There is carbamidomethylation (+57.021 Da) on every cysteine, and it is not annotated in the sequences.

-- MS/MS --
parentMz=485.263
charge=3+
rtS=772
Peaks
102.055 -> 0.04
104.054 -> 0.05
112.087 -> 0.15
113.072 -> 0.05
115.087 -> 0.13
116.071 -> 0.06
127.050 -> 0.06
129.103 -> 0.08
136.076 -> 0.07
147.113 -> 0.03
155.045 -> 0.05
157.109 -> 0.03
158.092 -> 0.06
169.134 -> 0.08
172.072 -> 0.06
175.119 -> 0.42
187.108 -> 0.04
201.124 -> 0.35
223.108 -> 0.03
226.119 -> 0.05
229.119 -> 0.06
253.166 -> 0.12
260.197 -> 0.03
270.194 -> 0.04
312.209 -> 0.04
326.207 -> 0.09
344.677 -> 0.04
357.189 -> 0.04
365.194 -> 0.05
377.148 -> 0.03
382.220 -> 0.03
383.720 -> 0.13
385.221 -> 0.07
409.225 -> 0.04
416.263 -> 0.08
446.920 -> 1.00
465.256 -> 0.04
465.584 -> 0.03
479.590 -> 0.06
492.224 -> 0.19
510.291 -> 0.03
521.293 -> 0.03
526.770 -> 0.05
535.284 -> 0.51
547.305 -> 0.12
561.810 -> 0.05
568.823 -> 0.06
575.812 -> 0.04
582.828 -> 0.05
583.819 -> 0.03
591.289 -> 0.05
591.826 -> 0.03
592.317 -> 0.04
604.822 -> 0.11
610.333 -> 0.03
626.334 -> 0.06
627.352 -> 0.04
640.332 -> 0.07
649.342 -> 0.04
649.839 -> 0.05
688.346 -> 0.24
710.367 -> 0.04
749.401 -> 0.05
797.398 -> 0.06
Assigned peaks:
m/z 102.055: imm(E)
m/z 104.054: imm(M)
m/z 112.087: imm(R-NH3)
m/z 157.109: y1-H2O
m/z 158.092: y1-NH3
m/z 175.119: y1
m/z 201.124: a2
m/z 226.119: internal PQ
m/z 229.119: b2
m/z 270.194: internal LR
m/z 344.677: y6^2+
m/z 357.189: y9^3+
m/z 382.220: internal RPQ
m/z 383.720: b6^2+
m/z 385.221: b3
m/z 409.225: y10^3+
m/z 446.920: y11^3+
m/z 479.590: p-NH3^3+
m/z 492.224: y4
m/z 510.291: b9^2+
m/z 526.770: y9-NH3^2+
m/z 535.284: y9^2+
m/z 575.812: b10^2+
m/z 591.289: y5
m/z 592.317: b5-H2O
m/z 604.822: y10-NH3^2+
m/z 610.333: b5
m/z 640.332: b11^2+
m/z 688.346: y6
m/z 749.401: b6-NH3
Likeliest peptide: DLRPQRPVGMER (very strong, 99%)
Formula: C60H104N22O18S; Share of listed intensity explained: 68%; Protein match: Cation-independent mannose-6-phosphate receptor (Igf2r, Q07113); Precursor neutral mass: 1452.767 Da; Residues the ladder does not order: P4-Q5

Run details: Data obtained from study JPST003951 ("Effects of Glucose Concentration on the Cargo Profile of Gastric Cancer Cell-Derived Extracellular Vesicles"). The sample analysed here came from Mus musculus. Sample details: strain: GAN-KP gastric cancer cells; material: extracellular vesicles from conditioned medium. Proteins were cut into peptides with trypsin. These spectra were measured on Q Exactive.